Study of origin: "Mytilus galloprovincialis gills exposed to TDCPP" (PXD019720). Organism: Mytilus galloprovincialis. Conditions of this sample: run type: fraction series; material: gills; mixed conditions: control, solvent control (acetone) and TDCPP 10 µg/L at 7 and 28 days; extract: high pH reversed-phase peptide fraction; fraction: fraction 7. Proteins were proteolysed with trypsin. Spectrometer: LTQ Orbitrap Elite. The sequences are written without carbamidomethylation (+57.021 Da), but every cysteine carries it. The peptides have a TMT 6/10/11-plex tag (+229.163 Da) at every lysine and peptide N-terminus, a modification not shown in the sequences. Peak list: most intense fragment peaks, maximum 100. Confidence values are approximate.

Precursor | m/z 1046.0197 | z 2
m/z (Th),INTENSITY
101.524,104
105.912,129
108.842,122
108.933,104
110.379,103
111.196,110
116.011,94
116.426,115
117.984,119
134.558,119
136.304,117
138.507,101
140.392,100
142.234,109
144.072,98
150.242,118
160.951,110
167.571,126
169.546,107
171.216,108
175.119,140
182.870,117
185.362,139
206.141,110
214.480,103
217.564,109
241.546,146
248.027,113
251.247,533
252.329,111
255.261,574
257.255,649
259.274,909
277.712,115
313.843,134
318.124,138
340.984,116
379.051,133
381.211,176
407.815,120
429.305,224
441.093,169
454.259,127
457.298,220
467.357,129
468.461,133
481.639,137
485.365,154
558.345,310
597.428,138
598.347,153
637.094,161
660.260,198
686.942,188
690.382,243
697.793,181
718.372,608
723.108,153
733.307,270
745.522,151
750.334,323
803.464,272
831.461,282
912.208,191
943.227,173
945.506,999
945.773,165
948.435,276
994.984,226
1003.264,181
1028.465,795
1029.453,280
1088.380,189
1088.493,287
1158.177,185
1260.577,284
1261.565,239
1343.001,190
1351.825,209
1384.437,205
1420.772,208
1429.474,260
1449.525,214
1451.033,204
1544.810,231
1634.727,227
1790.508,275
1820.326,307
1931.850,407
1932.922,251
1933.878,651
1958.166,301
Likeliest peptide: GGLTCLNTPPTGPGFGCR
Match confidence: 0.90
Calculated monoisotopic mass: 2090.0240 Da
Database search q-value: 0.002
Protein: NADH dehydrogenase (Ubiquinone) flavoprotein 2 (MGAL_10B070252, A0A8B6BNZ8)
Protein positions: 365-382
Organism: Mytilus galloprovincialis
Fragment ions: b7 = 945.506, y10-NH3 = 1028.465, b5 = 718.372, y7 = 750.334, b4 = 558.345, y12 = 1260.577, b6 = 831.461, y9 = 948.435, a6 = 803.464, y7-NH3 = 733.307, a5 = 690.382, y15 = 1634.727, a3 = 429.305, b3 = 457.298, y1 = 175.119, y2-NH3 = 318.124